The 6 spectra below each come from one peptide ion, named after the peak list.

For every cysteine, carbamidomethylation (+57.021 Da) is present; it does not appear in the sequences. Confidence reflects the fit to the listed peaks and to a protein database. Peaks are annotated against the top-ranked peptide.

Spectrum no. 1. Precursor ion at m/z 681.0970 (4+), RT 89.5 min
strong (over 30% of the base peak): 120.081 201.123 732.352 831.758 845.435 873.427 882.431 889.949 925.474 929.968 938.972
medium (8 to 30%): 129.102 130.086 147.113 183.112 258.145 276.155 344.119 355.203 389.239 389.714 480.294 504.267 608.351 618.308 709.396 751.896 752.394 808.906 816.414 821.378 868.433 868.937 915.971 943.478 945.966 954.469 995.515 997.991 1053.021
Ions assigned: 147.113 -> y1 | 276.155 -> y2 | 389.239 -> y3 | 504.267 -> y4 | 618.308 -> y5 | 732.352 -> y6 | 845.435 -> y7 | 751.896 -> y13++ | 816.414 -> y14++ | 889.949 -> y15++ | 954.469 -> y16++ | 997.991 -> y17++ | 831.758 -> y21+++ | 943.478 -> b8 | 882.431 -> b15++ | 938.972 -> b16++ | 995.515 -> b17++ | 129.102 -> y1-H2O | 130.086 -> y1-NH3 | 258.145 -> y2-H2O | 945.966 -> y16-NH3++ | 480.294 -> b4-H2O | 608.351 -> b5-H2O | 709.396 -> b6-H2O | 355.203 -> b6-H2O++ | 925.474 -> b8-H2O | 808.906 -> b14-H2O++ | 873.427 -> b15-H2O++ | 929.968 -> b16-H2O++ | 201.123 -> a2 | 344.119 -> int(NND) | 120.081 -> imm F | 752.394 -> y13++ 13C
ID: EVLRQTSEFESRATELLNNDLEK
Conf.: very high, 99%
Next best: -
PTMs: none | Protein: [histone H3]-trimethyl-L-lysine(4) demethylase (LOC113495873, A0A7E5VQQ5) | Residues whose order the peaks leave open: E1-V2, L3-T6, S11-E15

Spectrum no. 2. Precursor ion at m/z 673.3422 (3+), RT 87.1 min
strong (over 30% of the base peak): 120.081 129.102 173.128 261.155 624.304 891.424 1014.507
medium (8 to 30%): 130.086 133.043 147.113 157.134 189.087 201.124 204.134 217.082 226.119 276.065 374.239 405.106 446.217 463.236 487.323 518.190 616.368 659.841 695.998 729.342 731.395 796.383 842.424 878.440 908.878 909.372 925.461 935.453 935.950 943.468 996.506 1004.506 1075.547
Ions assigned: 147.113 -> y1 | 261.155 -> y2 | 374.239 -> y3 | 487.323 -> y4 | 616.368 -> y5 | 731.395 -> y6 | 891.424 -> y7 | 446.217 -> y7++ | 1004.506 -> y8 | 1075.547 -> y9 | 729.342 -> b6 | 842.424 -> b7 | 943.468 -> b8 | 1014.507 -> b9 | 129.102 -> y1-H2O | 130.086 -> y1-NH3 | 925.461 -> b8-H2O | 463.236 -> b8-H2O++ | 996.506 -> b9-H2O | 405.106 -> int(CDE) | 518.190 -> int(ICDE) | 133.043 -> imm C(cam)
ID: IKDNEELTAICDELINK
Conf.: very high, 99%
Next best: -
PTMs: only the fixed ones | Protein: Transforming acidic coiled-coil-containing protein 3-like (LOC113498927, A0A7E5W2Z6) | Residues whose order the peaks leave open: I1-E6

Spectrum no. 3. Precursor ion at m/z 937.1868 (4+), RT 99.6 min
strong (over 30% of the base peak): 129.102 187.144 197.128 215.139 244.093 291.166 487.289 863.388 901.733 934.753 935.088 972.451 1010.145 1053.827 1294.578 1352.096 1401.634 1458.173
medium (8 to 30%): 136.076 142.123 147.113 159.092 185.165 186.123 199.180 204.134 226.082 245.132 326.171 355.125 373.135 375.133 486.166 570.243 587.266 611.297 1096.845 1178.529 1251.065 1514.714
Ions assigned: 147.113 -> y1 | 204.134 -> y2 | 291.166 -> y3 | 487.289 -> y5 | 611.297 -> y10++ | 1251.065 -> y20++ | 1294.578 -> y21++ | 863.388 -> y21+++ | 1352.096 -> y22++ | 901.733 -> y22+++ | 1401.634 -> y23++ | 934.753 -> y23+++ | 1458.173 -> y24++ | 972.451 -> y24+++ | 1514.714 -> y25++ | 1010.145 -> y25+++ | 1053.827 -> y26+++ | 1096.845 -> y27+++ | 215.139 -> b2 | 587.266 -> b5 | 129.102 -> y1-H2O | 186.123 -> y2-H2O | 197.128 -> b2-H2O | 326.171 -> b3-H2O | 570.243 -> b5-NH3 | 187.144 -> a2 | 226.082 -> int(EN-H2O) | 244.093 -> int(EN) | 245.132 -> int(ML) | 355.125 -> int(ENE-H2O) | 373.135 -> int(ENE) | 375.133 -> int(NEM) | 136.076 -> imm Y | 159.092 -> imm W | 935.088 -> y23+++ 13C
ID: LTENEMLLVDSGCQRWLYNSDMCRTWPVSGK
Conf.: high, 90%
Next best: -
PTMs: only the fixed ones | Protein: Xaa-Pro aminopeptidase 3 (LOC113494580, A0A7E5VKQ5) | Residues whose order the peaks leave open: L1-T2, E3-N4, G12-D21, M22-W26, P27-V28

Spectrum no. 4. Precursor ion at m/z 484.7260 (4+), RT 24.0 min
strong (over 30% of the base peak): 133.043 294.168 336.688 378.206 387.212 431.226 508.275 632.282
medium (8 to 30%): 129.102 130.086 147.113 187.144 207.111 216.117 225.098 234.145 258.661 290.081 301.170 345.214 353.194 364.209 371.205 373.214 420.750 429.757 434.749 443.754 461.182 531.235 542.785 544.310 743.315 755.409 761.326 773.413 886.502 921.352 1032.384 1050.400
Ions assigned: 147.113 -> y1 | 234.145 -> y2 | 371.205 -> y3 | 531.235 -> y4 | 632.282 -> y5 | 761.326 -> y6 | 921.352 -> y7 | 461.182 -> y7++ | 1050.400 -> y8 | 294.168 -> b2 | 431.226 -> b3 | 216.117 -> b3++ | 544.310 -> b4 | 301.170 -> b5++ | 336.688 -> b6++ | 773.413 -> b7 | 387.212 -> b7++ | 886.502 -> b8 | 443.754 -> b8++ | 508.275 -> b9++ | 129.102 -> y1-H2O | 130.086 -> y1-NH3 | 353.194 -> y3-H2O | 743.315 -> y6-H2O | 1032.384 -> y8-H2O | 207.111 -> b3-H2O++ | 755.409 -> b7-H2O | 378.206 -> b7-H2O++ | 434.749 -> b8-H2O++ | 225.098 -> int(HS) | 290.081 -> int(EC) | 133.043 -> imm C(cam)
ID: RHHLGATLECETCHSK
Conf.: very high, 99%
Next best: -
PTMs: only the fixed ones | Protein: Zinc finger protein 809-like (LOC113505208, A0A7E5WTM2) | Residues whose order the peaks leave open: R1-H2

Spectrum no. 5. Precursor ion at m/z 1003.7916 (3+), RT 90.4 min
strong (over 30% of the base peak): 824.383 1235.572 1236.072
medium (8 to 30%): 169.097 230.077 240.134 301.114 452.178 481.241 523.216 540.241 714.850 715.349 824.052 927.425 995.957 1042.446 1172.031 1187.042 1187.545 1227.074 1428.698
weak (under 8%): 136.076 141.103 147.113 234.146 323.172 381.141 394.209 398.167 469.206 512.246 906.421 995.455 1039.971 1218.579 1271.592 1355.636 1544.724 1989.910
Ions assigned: 147.113 -> y1 | 234.146 -> y2 | 1428.698 -> y12 | 714.850 -> y12++ | 1989.910 -> y17 | 995.455 -> y17++ | 1187.042 -> y21++ | 1235.572 -> y22++ | 230.077 -> b2 | 301.114 -> b3 | 398.167 -> b4 | 469.206 -> b5 | 540.241 -> b6 | 381.141 -> b4-NH3 | 452.178 -> b5-NH3 | 523.216 -> b6-NH3 | 512.246 -> a6 | 240.134 -> int(APA) | 323.172 -> int(PPQ) | 394.209 -> int(APPQ) | 481.241 -> int(PPQAS) | 136.076 -> imm Y | 715.349 -> y12++ 13C | 995.957 -> y17++ 13C | 1187.545 -> y21++ 13C | 1236.072 -> y22++ 13C
ID: DNAPAAPPQASPFSDDPNSYRMGEFLSK
Conf.: high, 90%
Next best: -
PTMs: none | Protein: ubiquitinyl hydrolase 1 (LOC113501340, A0A7E5WC24) | Residues whose order the peaks leave open: D1-N2, P8-S11, P12-D16, P17-L26

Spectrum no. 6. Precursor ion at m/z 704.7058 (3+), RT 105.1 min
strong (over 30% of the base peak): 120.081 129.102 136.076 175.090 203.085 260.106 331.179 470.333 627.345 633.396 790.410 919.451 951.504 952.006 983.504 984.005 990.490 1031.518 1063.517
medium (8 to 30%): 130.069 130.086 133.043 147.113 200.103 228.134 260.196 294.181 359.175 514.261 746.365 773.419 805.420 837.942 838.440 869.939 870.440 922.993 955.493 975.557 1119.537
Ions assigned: 147.113 -> y1 | 260.196 -> y2 | 470.333 -> y4 | 633.396 -> y5 | 975.557 -> y8 | 514.261 -> b4 | 627.345 -> b5 | 790.410 -> b6 | 919.451 -> b7 | 990.490 -> b8 | 983.504 -> b16++ | 129.102 -> y1-H2O | 130.086 -> y1-NH3 | 120.081 -> b2-NH3++ | 1119.537 -> b9-H2O | 228.134 -> int(NI) | 136.076 -> imm Y | 984.005 -> b16++ 13C
ID: VREEIYEAFDNIYPILK
Conf.: very high, 99%
Next best: -
PTMs: none | Protein: TATA-box-binding protein (LOC113497581, A0A7E5VXG6) | Residues whose order the peaks leave open: V1-E4, D10-I12, P14-I15

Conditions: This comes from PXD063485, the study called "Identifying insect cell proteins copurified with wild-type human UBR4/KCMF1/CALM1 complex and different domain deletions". The sample is from Trichoplusia ni. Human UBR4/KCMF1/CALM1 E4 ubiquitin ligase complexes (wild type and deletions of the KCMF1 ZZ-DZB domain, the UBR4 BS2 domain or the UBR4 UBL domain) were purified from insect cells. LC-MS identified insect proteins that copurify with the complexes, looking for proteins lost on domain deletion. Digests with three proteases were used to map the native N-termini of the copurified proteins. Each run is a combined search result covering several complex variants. Sample details: strain: High Five cells; material: purified recombinant human UBR4/KCMF1/CALM1 complex with copurified insect proteins; extract: HisTrap affinity and size-exclusion purification. Proteins were cut into peptides with trypsin. MS2 spectra: HCD, acquired on Orbitrap Exploris 480.